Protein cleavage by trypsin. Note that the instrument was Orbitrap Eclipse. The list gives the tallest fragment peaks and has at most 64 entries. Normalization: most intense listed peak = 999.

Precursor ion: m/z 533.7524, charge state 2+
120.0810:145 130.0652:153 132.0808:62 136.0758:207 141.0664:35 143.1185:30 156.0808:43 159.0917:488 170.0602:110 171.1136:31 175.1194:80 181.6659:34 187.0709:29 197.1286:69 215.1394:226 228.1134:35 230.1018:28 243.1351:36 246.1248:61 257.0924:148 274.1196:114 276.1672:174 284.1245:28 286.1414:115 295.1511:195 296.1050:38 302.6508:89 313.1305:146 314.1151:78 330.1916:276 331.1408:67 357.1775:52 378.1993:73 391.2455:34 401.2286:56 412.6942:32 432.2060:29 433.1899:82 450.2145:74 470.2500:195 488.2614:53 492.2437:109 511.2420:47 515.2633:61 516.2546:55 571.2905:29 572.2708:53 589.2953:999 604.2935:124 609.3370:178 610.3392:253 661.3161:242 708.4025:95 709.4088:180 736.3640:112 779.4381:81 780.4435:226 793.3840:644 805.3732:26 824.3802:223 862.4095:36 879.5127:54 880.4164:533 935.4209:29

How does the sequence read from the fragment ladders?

The precursor m/z of 533.7524 at charge 2+ translates to a neutral mass of 1065.490 Da.

The y series goes from the C-terminus, and its starting value is water plus a proton (19.018):
y1 175.1194: +156.1016 = R
y2 276.1672: +101.0478 = T
y4 492.2437: +216.0765 = possibly D + T, or E + S
y5 589.2953: +97.0516 = P
y6 736.3640: +147.0687 = F
y7 793.3840: +57.0200 = G
y8 880.4164: +87.0324 = S
Subtract the last y ion from the whole peptide (MH+): 186.08 = W

b series read N-terminus first; origin at a proton (1.007):
b2 274.1196: +273.1123 = possibly C(+57.02) + L/I, or S + W
b3 331.1408: +57.0212 = G

Sequence with mass gaps: WSGFP{216.0765}TR.

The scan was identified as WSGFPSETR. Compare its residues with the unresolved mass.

- SE: calculated 216.075, observed 216.0765
Its calculated mass is 1065.488 Da, and the precursor gives 1065.490.

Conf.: confident
Identified fragments:
ion	m/z
immonium F	120.0810
immonium W	159.0917
y1	175.1194
a2	246.1248
b2	274.1196
y2	276.1672
y5++	295.1511
b3-H2O	313.1305
b3	331.1408
y4	492.2437
y5-H2O	571.2905
y5-NH3	572.2708
y5	589.2953
y6	736.3640
y7	793.3840
y8-H2O	862.4095
y8	880.4164
Likely also present: ADVAVGTLYR/2 at m/z 532.79, with b2 187.0709, b3 286.1414, b4 357.1775, y5 609.3370, y6 708.4025, y7 779.4381